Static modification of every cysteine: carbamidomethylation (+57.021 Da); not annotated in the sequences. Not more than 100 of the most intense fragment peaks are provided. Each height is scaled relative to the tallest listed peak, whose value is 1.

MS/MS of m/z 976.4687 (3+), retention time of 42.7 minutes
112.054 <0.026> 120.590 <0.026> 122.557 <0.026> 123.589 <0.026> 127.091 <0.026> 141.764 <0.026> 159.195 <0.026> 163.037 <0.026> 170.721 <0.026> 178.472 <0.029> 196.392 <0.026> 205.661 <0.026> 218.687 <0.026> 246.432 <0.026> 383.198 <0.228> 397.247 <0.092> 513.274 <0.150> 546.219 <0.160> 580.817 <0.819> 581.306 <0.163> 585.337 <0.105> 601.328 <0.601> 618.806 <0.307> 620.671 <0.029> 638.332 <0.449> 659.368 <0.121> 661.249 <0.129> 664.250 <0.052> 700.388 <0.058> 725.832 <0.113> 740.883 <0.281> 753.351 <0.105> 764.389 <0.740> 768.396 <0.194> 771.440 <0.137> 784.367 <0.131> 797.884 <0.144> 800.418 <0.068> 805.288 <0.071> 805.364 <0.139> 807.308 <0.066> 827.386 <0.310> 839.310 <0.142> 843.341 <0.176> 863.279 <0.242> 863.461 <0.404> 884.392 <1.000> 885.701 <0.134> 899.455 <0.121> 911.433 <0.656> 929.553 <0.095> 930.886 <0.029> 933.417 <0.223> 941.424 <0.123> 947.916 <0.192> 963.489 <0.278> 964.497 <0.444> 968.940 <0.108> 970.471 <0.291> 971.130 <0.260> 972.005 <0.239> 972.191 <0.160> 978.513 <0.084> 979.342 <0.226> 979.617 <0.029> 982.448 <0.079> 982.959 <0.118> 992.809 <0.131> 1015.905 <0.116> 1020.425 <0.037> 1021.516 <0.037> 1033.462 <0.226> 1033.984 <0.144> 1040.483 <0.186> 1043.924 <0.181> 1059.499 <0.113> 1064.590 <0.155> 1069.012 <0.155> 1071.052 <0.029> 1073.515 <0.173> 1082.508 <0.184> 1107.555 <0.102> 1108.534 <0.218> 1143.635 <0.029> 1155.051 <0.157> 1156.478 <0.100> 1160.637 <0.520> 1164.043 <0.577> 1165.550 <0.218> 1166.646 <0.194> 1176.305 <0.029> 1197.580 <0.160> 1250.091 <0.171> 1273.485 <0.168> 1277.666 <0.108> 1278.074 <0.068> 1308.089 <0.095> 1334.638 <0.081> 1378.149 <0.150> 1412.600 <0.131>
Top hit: SLLDRGGTYGSPEDGFDPVTVYPEVTR - 99%
Modified residues: none
Chemical formula: C129H195N33O45
Precursor error: -4.9 ppm
Intensity explained: 45%
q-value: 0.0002
Taxon: Mycobacterium phage
What each peak is: 546.22 = internal PEDGF, 580.82 = y10^2, 585.34 = b5, 601.33 = y5, 638.33 = y11^2, 661.25 = internal PEDGFD, 753.35 = b15^2, 764.39 = y6, 797.88 = y14^2, 800.42 = b8, 863.46 = y7, 884.39 = b17^2, 963.49 = b9, 964.50 = y8, 970.47 = precursor-H2O^3, 982.45 = b19^2, 982.96 = y18^2, 1073.52 = b21-H2O^2, 1082.51 = b21^2, 1107.56 = b11, 1155.05 = b22-H2O^2, 1160.64 = y10, 1164.04 = b22^2, 1250.09 = y23^2

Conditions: Taxon: Mycobacterium phage Bxb1. Pelleted phage particles lysed in 5% SDS/TEAB, S-trap trypsin digestion, desalting; nanoElute 2 with Aurora C18 column, 60 min gradient, timsTOF Pro 2 DDA-PASEF. Conditions of this sample: material: purified phage particles; extract: SDS lysate, S-trap tryptic digest. Cleaved with trypsin. What were the spectra measured on? timsTOF Pro 2.